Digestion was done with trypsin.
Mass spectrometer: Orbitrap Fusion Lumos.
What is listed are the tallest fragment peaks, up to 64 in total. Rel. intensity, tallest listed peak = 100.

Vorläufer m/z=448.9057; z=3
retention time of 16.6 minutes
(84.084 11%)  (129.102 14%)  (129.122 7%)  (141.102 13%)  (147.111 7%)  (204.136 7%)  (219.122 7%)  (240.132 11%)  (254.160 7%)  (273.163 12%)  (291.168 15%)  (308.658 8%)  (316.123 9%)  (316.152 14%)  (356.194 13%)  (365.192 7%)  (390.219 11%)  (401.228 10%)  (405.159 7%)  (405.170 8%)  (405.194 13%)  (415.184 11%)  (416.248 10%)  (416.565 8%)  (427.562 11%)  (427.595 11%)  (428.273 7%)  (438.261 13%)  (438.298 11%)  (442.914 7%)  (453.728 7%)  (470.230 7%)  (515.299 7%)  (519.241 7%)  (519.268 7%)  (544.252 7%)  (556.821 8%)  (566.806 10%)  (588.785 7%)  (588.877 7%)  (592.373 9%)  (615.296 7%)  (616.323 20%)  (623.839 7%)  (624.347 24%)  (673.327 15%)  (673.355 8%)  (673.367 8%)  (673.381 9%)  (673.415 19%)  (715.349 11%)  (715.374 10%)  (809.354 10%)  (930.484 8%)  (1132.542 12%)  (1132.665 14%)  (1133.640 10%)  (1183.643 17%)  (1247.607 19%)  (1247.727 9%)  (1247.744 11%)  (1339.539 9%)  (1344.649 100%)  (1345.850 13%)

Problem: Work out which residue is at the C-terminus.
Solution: It is lysine (K).

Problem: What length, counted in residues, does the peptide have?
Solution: 13 residues in total.

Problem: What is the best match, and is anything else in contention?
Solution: PAM(ox)VEKGPEVSGK (very strong, 99%)

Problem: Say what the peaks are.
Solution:
| m/z | ion |
|---|---|
| 129.10 | y1-H2O |
| 141.10 | a2 |
| 147.11 | y1 |
| 204.14 | y2 |
| 273.16 | y3-H2O |
| 291.17 | y3 |
| 308.66 | y6^2+ |
| 316.12 | b3 |
| 316.15 | internal EVS |
| 365.19 | b7^2+ |
| 390.22 | y4 |
| 401.23 | y8^2+ |
| 405.19 | b8-NH3^2+ |
| 415.18 | b4 |
| 427.56 | p-CH4SO^3+ |
| 515.30 | y10^2+ |
| 519.24 | b10-NH3^2+ |
| 519.27 | y5 |
| 544.25 | b5 |
| 588.79 | y11^2+ |
| 615.30 | y12-H2O^2+ |
| 616.32 | y6 |
| 673.36 | y7 |
| 809.35 | b8-NH3 |
| 930.48 | y9 |
| 1247.61 | y12 |

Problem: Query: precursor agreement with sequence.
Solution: m/z calculated: 448.8991. Resulting error: +14.7 ppm.

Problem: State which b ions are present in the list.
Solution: b3, b4, b5 and b7.